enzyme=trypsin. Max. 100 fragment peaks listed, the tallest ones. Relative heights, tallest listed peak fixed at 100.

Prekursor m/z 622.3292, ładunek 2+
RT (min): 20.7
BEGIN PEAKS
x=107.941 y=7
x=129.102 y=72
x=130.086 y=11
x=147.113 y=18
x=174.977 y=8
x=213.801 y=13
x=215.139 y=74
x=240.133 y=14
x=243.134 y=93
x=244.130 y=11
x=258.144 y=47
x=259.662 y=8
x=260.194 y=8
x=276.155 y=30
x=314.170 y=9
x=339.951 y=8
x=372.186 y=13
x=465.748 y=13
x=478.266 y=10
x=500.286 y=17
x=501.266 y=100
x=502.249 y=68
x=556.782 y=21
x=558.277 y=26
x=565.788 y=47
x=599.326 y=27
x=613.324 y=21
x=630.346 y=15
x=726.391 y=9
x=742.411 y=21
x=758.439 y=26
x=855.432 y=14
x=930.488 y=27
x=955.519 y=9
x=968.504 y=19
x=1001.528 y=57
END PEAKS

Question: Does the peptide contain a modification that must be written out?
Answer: Yes (formylation on T10).

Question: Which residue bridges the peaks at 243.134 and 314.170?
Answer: A difference of 71.036 is observed; it matches alanine (A), residue mass 71.037.

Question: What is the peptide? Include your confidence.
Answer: LEAGDKKPET(+27.99)K, probable

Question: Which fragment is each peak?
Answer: 129.102 -> y1-H2O, 130.086 -> y1-NH3, 147.113 -> y1, 215.139 -> a2, 243.134 -> b2, 244.130 -> int(DK), 258.144 -> y2-H2O, 276.155 -> y2, 314.170 -> b3, 372.186 -> int(AGDK), 465.748 -> y8^2, 501.266 -> y9^2, 502.249 -> y4, 556.782 -> y10-H2O^2, 565.788 -> y10^2, 613.324 -> parent-H2O^2, 630.346 -> y5, 742.411 -> b7, 758.439 -> y6, 930.488 -> y8, 968.504 -> b9, 1001.528 -> y9

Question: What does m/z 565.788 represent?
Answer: m/z 565.788 represents y10^2, namely the last 10 residues (EAGDKKPETK), charge 2+.

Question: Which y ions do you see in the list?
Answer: y1, y2, y4, y5, y6, y8, y9 and y10.